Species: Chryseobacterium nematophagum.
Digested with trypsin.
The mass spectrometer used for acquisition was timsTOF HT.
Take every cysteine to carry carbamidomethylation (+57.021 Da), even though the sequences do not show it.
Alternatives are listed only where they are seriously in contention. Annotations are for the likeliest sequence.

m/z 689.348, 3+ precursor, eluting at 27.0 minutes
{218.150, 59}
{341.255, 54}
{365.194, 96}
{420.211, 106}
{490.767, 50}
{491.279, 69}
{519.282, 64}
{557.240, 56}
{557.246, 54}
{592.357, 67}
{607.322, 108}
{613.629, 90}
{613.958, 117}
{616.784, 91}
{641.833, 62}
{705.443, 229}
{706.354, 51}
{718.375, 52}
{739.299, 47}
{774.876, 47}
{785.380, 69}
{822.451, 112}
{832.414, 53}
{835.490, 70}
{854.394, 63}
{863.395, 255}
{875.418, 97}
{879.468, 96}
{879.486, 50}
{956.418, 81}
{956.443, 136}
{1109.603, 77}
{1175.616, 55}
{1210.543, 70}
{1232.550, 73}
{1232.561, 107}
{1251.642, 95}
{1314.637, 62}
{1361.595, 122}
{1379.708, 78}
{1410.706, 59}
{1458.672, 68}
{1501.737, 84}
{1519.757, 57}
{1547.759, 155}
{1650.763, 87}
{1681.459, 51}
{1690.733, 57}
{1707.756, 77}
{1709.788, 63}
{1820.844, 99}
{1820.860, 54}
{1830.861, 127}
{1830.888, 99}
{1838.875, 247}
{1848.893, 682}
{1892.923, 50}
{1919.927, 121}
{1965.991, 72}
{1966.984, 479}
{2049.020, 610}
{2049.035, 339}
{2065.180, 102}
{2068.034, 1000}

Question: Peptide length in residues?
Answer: Its length is 18 residues.

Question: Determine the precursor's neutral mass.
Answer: 2065.022 Da, calculated as (m/z − 1.00728) × 3.

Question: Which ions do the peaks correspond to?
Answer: y2+ 218.150; y4+ 420.211; y5+ 519.282; y7+ 785.380; y9+ 956.443; y11+ 1232.550; y11++ 616.784; y12+ 1361.595; y15++ 863.395; y16+ 1838.875; y16+++ 613.629; y17+ 1966.984; b3+ 341.255; b5+ 592.357; b6+ 705.443; b8++ 491.279; b12+ 1410.706; b13+ 1547.759; b16+ 1848.893; b17+ 1919.927; y15-H2O+ 1707.756; y15-H2O++ 854.394; y16-H2O+ 1820.860; b16-H2O+ 1830.888; int INH 365.194; y16+++ isotope 613.958

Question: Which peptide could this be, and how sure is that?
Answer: VKINHIEFEGNEHVSDAK
Confidence: very strong
Next best: -